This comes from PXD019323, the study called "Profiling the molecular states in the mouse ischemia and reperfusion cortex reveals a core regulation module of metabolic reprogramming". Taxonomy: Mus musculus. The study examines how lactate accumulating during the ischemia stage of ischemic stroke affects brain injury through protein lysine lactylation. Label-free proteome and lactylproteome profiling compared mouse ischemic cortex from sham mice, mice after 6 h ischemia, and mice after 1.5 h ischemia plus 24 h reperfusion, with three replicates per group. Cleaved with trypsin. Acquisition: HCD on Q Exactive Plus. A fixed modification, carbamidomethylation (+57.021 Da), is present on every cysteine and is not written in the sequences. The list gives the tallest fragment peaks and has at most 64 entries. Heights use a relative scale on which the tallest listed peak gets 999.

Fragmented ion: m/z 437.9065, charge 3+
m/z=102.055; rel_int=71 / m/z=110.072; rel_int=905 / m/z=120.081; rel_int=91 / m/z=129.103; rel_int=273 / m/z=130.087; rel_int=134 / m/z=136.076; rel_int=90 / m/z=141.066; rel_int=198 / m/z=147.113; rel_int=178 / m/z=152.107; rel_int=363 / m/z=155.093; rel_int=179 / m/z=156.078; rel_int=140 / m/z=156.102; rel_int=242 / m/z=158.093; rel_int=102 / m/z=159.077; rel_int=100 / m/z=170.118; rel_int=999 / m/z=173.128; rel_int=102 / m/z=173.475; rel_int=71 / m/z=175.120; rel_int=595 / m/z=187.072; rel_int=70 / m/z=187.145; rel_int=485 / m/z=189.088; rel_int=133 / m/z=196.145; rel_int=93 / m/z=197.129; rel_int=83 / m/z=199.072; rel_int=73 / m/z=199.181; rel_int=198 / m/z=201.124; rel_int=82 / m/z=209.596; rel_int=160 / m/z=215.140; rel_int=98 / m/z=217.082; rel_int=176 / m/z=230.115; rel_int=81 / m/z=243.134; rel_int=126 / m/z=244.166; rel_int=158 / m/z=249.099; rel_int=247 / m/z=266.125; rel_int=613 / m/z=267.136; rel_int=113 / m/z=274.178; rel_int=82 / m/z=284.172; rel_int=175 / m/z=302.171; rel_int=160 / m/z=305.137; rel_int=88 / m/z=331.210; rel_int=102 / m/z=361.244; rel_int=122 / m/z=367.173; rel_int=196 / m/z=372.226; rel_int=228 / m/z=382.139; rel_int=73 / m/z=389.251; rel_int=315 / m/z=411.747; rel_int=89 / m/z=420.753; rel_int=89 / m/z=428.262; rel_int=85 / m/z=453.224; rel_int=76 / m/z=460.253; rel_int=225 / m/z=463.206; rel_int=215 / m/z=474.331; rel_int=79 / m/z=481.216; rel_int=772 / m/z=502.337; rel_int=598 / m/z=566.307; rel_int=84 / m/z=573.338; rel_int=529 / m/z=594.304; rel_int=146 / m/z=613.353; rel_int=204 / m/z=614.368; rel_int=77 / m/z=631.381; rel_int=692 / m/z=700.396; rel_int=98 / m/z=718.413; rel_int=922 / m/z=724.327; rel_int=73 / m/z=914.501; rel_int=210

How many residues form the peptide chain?
A total of 10 residues.

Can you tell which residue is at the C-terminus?
Arginine (R).

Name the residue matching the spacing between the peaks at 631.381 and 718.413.
The match is serine (S): gap 87.032, residue mass 87.032.

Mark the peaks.
175.120 y1 +R | 389.251 y2 +K(hib) | 502.337 y3 +L | 631.381 y4 +E | 718.413 y5 +S | 266.125 b2 +HQ | 367.173 b3 +T | 481.216 b4 +N | 594.304 b5 +I | 158.093 y1-NH3 | 372.226 y2-NH3 | 700.396 y5-H2O | 249.099 b2-NH3 | 463.206 b4-H2O | 453.224 b8-H2O++ | 566.307 a5 | 173.128 IS-CO internal | 189.088 SE-CO internal | 199.072 SE-H2O internal | 201.124 IS internal | 215.140 EL-CO internal | 217.082 SE internal | 230.115 QT internal | 243.134 EL internal | 102.055 Imm-E | 110.072 Imm-H

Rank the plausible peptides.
{"HQTNISELK(hib)R": "90%"}

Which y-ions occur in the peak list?
y1, y2, y3, y4 and y5.

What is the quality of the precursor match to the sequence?
The calculated m/z comes out at 437.9054, for an error of +2.6 ppm.

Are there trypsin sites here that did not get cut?
The peptide contains none.

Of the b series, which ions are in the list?
b2, b3, b4 and b5.